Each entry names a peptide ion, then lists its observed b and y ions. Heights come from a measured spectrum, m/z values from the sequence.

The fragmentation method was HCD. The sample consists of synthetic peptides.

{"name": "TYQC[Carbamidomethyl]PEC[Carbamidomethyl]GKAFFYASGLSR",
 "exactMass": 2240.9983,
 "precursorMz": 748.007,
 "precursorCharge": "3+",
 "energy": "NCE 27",
 "mzs": [175.1190, 262.1510, 265.1183, 377.1981, 393.1768, 432.2565, 450.7323, 519.2885, 553.2075, 590.3256, 598.2472, 623.8326, 652.3433, 671.7814, 732.3586, 753.3890, 779.3029, 796.8799, 845.4063, 900.4574, 925.4216, 989.4509, 1047.5258, 1070.9825, 1118.5629, 1195.4871, 1246.6578, 1303.6793, 1342.5554, 1463.7100, 1689.8053],
 "intensities": [30, 20, 210, 20, 150, 80, 20, 220, 100, 290, 20, 10, 40, 20, 130, 360, 10, 40, 999, 250, 609, 290, 170, 20, 200, 20, 20, 70, 10, 40, 30],
 "ion": ["y1", "y2", "b2", "y7(2+)", "b3", "y4", "y8(2+)", "y5", "b4", "y6", "b10(2+)", "y11(2+)", "y12(2+)", "b11(2+)", "y13(2+)", "y7", "b6", "y14(2+)", "y15(2+)", "y8", "y16(2+)", "y17(2+)", "y9", "y18(2+)", "y10", "b10", "y11", "y12", "b11", "y13", "y15"]}

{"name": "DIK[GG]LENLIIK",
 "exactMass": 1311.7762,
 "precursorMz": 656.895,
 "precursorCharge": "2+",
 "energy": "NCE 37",
 "mzs": [147.1128, 229.1183, 260.1969, 373.2809, 471.2562, 542.8398, 584.3402, 600.4079, 713.3828, 729.4505, 827.4258, 842.5346, 940.5098, 1053.5939, 1084.6725],
 "intensities": [529, 90, 619, 250, 490, 200, 100, 250, 100, 699, 40, 999, 60, 10, 280],
 "ion": ["y1", "b2", "y2", "y3", "b3", "y8(2+)", "b4", "y5", "b5", "y6", "b6", "y7", "b7", "b8", "y8"]}

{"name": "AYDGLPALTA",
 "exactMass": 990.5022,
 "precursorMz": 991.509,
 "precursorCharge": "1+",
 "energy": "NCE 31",
 "mzs": [191.1026, 235.1077, 304.1867, 350.1347, 375.2238, 407.1561, 472.2766, 520.2402, 617.2930, 688.3301, 801.4141],
 "intensities": [70, 90, 110, 50, 20, 190, 999, 100, 20, 90, 30],
 "ion": ["y2", "b2", "y3", "b3", "y4", "b4", "y5", "b5", "b6", "b7", "b8"]}

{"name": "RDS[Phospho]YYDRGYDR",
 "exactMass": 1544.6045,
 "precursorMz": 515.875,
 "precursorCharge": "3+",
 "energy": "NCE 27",
 "mzs": [175.1190, 272.1353, 290.1459, 333.6695, 391.1830, 439.1337, 453.2092, 472.7147, 518.6978, 554.2463, 628.7402, 686.2537, 880.2873],
 "intensities": [639, 380, 50, 749, 190, 120, 50, 230, 130, 999, 40, 519, 150],
 "ion": ["y1", "b2", "y2", "y5(2+)", "y6(2+)", "b3", "y3", "y7(2+)", "b7(2+)", "y8(2+)", "b9(2+)", "b10(2+)", "b6"]}

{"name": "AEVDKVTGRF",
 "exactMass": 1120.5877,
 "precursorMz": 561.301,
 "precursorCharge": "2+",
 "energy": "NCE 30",
 "mzs": [166.0863, 201.0870, 300.1554, 322.1874, 354.2136, 379.2088, 411.7271, 415.1823, 461.2613, 478.7616, 480.2565, 525.7825, 543.2773, 579.3250, 642.3457, 707.4199, 743.3934, 822.4468, 921.5153],
 "intensities": [30, 999, 150, 20, 260, 170, 320, 170, 949, 210, 769, 300, 140, 959, 180, 460, 40, 699, 310],
 "ion": ["y1", "b2", "b3", "y2", "y6(2+)", "y3", "y7(2+)", "b4", "y8(2+)", "b9(2+)", "y4", "y9(2+)", "b5", "y5", "b6", "y6", "b7", "y7", "y8"]}